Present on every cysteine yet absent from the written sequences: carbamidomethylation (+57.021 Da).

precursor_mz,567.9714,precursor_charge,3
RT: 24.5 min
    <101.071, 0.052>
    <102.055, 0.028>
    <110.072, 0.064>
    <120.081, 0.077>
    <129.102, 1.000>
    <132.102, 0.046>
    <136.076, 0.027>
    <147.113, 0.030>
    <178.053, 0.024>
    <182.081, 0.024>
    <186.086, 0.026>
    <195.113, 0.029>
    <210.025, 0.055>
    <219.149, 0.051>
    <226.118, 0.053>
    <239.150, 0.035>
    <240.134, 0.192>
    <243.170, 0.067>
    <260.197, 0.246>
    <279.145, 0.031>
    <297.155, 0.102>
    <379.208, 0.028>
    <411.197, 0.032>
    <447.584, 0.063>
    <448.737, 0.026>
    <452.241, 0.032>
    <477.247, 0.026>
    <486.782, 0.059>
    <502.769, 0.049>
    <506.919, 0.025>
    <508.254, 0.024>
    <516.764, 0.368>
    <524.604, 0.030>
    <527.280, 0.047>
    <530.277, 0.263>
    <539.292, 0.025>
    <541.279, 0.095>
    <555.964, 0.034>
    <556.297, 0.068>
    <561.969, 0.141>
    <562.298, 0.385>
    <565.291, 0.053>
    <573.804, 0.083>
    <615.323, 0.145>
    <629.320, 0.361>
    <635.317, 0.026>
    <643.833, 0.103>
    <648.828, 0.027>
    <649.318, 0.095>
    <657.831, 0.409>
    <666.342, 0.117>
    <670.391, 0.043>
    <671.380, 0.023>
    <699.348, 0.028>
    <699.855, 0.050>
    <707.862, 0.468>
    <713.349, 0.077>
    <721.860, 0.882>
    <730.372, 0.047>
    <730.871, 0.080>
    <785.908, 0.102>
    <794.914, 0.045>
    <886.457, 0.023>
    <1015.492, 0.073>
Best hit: FVDRRGTAEPQGQKL
Estimated confidence: high, 99%
Mods: none | Molecular formula: C73H120N24O23 | Monoisotopic mass: 1700.8958 Da | Share of listed intensity explained: 52% | From protein: Phosphatidylserine lipase ABHD16A (ABHD16A, O95870) | Position in protein: 267-281 | Termini: one end was not made by the enzyme | Order not fixed by the main ion series: F1-D3, R4-A8
Annotation: {"y_1+": 132.102, "y_2+": 260.197, "y_6+": 670.391, "y_12+++": 447.584, "b_8++": 452.241, "b_9++": 516.764, "b_10++": 565.291, "b_11++": 629.320, "b_12++": 657.831, "b_13++": 721.860, "b_14++": 785.908, "y_2-NH3+": 243.170, "b_8-NH3+": 886.457, "b_9-NH3+": 1015.492, "b_9-NH3++": 508.254, "b_12-H2O++": 648.828, "b_12-NH3++": 649.318, "b_13-NH3++": 713.349, "a_2+": 219.149, "precursor-H2O+++": 561.969, "precursor-NH3+++": 562.298, "internal-QG": 186.086, "internal-PQ": 226.118, "internal-PQGQ": 411.197, "internal-PQGQK": 539.292, "Imm-Q": 101.071, "Imm-E": 102.055, "Imm-F": 120.081}

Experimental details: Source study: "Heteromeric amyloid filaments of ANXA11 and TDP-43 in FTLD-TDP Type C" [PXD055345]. Species: Homo sapiens. Sample conditions: material: prefrontal cortex, sarkosyl-insoluble filament extract; clinical group: FTLD-TDP type C; extract: sarkosyl-insoluble, chymotrypsin digest; fraction: 2. Proteins were subjected to digestion with chymotrypsin. These are HCD spectra acquired on Q Exactive Plus.